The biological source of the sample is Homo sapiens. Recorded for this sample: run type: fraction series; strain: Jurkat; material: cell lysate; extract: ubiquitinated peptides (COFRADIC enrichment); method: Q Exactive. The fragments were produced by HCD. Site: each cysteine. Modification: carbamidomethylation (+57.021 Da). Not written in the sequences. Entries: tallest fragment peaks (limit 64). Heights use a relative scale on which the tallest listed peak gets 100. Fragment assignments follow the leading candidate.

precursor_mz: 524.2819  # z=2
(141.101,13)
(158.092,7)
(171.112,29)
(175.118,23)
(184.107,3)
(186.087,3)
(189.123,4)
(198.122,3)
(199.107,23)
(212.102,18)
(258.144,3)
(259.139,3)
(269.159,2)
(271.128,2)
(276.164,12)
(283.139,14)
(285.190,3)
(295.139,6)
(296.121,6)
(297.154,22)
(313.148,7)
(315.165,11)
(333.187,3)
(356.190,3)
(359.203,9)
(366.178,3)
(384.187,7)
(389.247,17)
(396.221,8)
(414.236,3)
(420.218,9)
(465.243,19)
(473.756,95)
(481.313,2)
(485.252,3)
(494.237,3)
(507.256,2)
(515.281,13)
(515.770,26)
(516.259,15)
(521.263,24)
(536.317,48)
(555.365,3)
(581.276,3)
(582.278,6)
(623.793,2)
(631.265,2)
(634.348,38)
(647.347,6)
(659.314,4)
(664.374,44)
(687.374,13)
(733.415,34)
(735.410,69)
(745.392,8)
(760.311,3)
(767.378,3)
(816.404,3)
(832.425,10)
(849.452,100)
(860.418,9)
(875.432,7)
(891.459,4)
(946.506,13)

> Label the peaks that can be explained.
| m/z | ion |
|---|---|
| 175.118 | y1+ +R |
| 276.164 | y2+ +T |
| 389.247 | y3+ +I |
| 536.317 | y4+ +F |
| 664.374 | y5+ +Q |
| 735.410 | y6+ +A |
| 849.452 | y7+ +N |
| 946.506 | y8+ +P |
| 473.756 | y8++ |
| 199.107 | b2+ +TP |
| 313.148 | b3+ +N |
| 384.187 | b4+ +A |
| 659.314 | b6+ +QF |
| 158.092 | y1-NH3+ |
| 259.139 | y2-NH3+ |
| 647.347 | y5-NH3+ |
| 359.203 | y6-H2O++ |
| 832.425 | y7-NH3+ |
| 465.243 | y8-NH3++ |
| 295.139 | b3-H2O+ |
| 296.121 | b3-NH3+ |
| 366.178 | b4-H2O+ |
| 494.237 | b5-H2O+ |
| 171.112 | a2+ |
| 356.190 | a4+ |
| 515.281 | parent-H2O++ |
| 515.770 | parent-NH3++ |
| 184.107 | PN-CO internal |
| 186.087 | NA internal |
| 212.102 | PN internal |
| 283.139 | PNA internal |

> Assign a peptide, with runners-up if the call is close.
TPNAQFITR
Certainty: 99%

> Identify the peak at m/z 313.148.
The peak at m/z 313.148 belongs to b3+, i.e. the first 3 residues (TPN), charge 1+.

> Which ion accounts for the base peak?
Ion y7+ is the peak at m/z 849.452: the last 7 residues (NAQFITR), charge 1+.